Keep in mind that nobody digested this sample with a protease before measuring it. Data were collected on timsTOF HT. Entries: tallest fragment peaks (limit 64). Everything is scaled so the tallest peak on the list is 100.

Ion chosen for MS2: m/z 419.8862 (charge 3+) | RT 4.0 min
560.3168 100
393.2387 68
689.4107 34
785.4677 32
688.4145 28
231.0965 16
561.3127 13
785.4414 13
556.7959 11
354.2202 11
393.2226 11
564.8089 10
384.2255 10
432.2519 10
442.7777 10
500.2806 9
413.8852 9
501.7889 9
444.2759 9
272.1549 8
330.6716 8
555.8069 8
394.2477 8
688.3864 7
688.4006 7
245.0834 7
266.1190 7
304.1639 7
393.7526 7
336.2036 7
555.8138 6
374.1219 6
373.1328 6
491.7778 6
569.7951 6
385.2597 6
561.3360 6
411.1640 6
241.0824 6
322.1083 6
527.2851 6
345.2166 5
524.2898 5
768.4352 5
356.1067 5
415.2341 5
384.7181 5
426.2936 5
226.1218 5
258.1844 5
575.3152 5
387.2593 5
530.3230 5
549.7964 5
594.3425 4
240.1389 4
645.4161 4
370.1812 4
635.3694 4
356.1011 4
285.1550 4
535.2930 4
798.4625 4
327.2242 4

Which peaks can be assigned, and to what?
231.0965	a2
241.0824	b2-H2O
272.1549	y4-NH3²⁺
304.1639	y2
336.2036	y5-NH3²⁺
356.1067	b3-H2O
374.1219	b3
384.2255	y6-H2O²⁺
384.7181	y6-NH3²⁺
385.2597	internal-KQK
393.2387	y6²⁺
413.8852	precursor-H2O³⁺
415.2341	y3-NH3
432.2519	y3
442.7777	y7²⁺
491.7778	y8-NH3²⁺
500.2806	y8²⁺
555.8069	y9-H2O²⁺
560.3168	y4
564.8089	y9²⁺
688.4145	y5
768.4352	y6-NH3
785.4677	y6

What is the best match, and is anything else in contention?
EEDVPKQKER (prob. 99%)

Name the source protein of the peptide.
Large ribosomal subunit protein bL12m (Mrpl12, Q9DB15), residues 121 to 130.

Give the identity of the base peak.
The peak at m/z 560.3168 comes from y4, that is, the last 4 residues (QKER), charge 1+.

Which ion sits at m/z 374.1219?
The m/z 374.1219 peak is b3, meaning the first 3 residues (EED), charge 1+.

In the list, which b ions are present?
b3.